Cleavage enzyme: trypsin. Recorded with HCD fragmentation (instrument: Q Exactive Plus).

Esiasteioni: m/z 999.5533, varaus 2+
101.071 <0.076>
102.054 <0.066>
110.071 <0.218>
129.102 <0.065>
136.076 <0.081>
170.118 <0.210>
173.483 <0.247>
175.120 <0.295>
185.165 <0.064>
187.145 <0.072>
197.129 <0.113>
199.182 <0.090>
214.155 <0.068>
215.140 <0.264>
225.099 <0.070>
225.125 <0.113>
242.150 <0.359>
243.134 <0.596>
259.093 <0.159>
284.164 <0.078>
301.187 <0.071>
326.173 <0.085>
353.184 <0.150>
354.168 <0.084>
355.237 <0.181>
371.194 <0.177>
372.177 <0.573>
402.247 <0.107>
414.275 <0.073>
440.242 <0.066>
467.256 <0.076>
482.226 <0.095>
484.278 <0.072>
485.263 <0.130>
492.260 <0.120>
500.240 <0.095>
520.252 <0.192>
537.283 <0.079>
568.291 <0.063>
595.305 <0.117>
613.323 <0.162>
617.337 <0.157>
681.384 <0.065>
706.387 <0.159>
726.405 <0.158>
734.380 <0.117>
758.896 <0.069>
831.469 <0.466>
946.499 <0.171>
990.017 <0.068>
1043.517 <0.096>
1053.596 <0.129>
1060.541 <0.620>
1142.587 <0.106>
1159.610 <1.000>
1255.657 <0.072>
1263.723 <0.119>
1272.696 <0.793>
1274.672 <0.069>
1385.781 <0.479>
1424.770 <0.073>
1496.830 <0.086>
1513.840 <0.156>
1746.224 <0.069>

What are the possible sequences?
IEELQLIVNDK[hydroxyisobutyryl]SQNLR, probability 90%

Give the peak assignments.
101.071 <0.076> immonium Q
102.054 <0.066> immonium E
110.071 <0.218> unassigned
129.102 <0.065> unassigned
136.076 <0.081> unassigned
170.118 <0.210> unassigned
173.483 <0.247> unassigned
175.120 <0.295> y1
185.165 <0.064> unassigned
187.145 <0.072> unassigned
197.129 <0.113> unassigned
199.182 <0.090> unassigned
214.155 <0.068> int(LQ-CO)
215.140 <0.264> a2
225.099 <0.070> unassigned
225.125 <0.113> b2-H2O
242.150 <0.359> int(LQ)
243.134 <0.596> b2
259.093 <0.159> int(EE)
284.164 <0.078> unassigned
301.187 <0.071> unassigned
326.173 <0.085> unassigned
353.184 <0.150> int(ELQ-H2O)
354.168 <0.084> b3-H2O
355.237 <0.181> int(LQL)
371.194 <0.177> int(ELQ)
372.177 <0.573> b3
402.247 <0.107> y3
414.275 <0.073> unassigned
440.242 <0.066> unassigned
467.256 <0.076> b4-H2O
482.226 <0.095> unassigned
484.278 <0.072> int(ELQL)
485.263 <0.130> b4
492.260 <0.120> unassigned
500.240 <0.095> int(EELQ)
520.252 <0.192> unassigned
537.283 <0.079> unassigned
568.291 <0.063> unassigned
595.305 <0.117> b5-H2O
613.323 <0.162> b5
617.337 <0.157> y5
681.384 <0.065> unassigned
706.387 <0.159> unassigned
726.405 <0.158> b6
734.380 <0.117> unassigned
758.896 <0.069> unassigned
831.469 <0.466> y6
946.499 <0.171> y7
990.017 <0.068> unassigned
1043.517 <0.096> y8-NH3
1053.596 <0.129> unassigned
1060.541 <0.620> y8
1142.587 <0.106> y9-NH3
1159.610 <1.000> y9
1255.657 <0.072> y10-NH3
1263.723 <0.119> unassigned
1272.696 <0.793> y10
1274.672 <0.069> unassigned
1385.781 <0.479> y11
1424.770 <0.073> unassigned
1496.830 <0.086> unassigned
1513.840 <0.156> y12
1746.224 <0.069> unassigned